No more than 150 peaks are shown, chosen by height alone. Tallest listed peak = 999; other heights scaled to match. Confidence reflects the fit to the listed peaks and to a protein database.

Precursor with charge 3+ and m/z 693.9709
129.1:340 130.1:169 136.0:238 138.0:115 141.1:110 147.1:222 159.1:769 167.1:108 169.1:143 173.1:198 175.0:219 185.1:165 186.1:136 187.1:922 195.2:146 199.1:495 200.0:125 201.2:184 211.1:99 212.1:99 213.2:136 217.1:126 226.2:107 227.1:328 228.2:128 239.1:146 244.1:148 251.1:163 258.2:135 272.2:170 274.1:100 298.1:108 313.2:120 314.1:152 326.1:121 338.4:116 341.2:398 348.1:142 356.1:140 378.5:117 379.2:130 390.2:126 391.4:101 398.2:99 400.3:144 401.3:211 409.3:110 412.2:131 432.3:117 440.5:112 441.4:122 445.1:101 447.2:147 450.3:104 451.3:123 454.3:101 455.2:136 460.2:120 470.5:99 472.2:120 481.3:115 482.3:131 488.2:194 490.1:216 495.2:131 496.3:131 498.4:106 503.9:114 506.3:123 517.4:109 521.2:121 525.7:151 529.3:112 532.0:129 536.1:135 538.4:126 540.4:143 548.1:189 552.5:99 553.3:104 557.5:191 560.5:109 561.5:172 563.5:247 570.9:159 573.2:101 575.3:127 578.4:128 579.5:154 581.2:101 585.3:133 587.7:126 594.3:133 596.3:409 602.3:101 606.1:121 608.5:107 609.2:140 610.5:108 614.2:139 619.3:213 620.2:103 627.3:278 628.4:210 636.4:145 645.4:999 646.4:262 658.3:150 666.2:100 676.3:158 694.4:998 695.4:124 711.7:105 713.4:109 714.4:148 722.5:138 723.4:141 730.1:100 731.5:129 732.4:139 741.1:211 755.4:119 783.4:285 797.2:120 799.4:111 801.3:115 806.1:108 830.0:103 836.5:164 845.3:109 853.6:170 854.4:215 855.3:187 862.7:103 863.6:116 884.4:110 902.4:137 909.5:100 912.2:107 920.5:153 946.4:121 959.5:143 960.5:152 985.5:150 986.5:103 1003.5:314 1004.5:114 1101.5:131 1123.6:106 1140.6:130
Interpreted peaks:
175.0: y1 +R
447.2: y4 +SQG
548.1: y5 +T
645.4: y6 +P
732.4: y7 +S
1101.5: y10 +TTS[+79.9663]
676.3: y12++ +LH
755.4: y14++ +SA
863.6: y16++ +ES
912.2: y17++ +P
187.1: b2 +DA
258.2: b3 +A
658.3: b7
902.4: y9-H3PO4
1003.5: y10-H3PO4
159.1: a2
646.4: y6 iso1
1004.5: y10-H3PO4 iso1
Proposed peptides:
- DAAPESSALHTTS[+79.9663]SPTSQGR (doubtful, 35%)
- DAAPESSALHTTSS[+79.9663]PTSQGR (doubtful, 35%)
- DAAPESSALHT[+79.9663]TSSPTSQGR (doubtful, 10%)
- DAAPESSALHTT[+79.9663]SSPTSQGR (doubtful, 10%)

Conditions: The sample originates from Mus musculus. MS instrument: Orbitrap Fusion Lumos. MS2 resolution: low (0.5 m/z tolerance).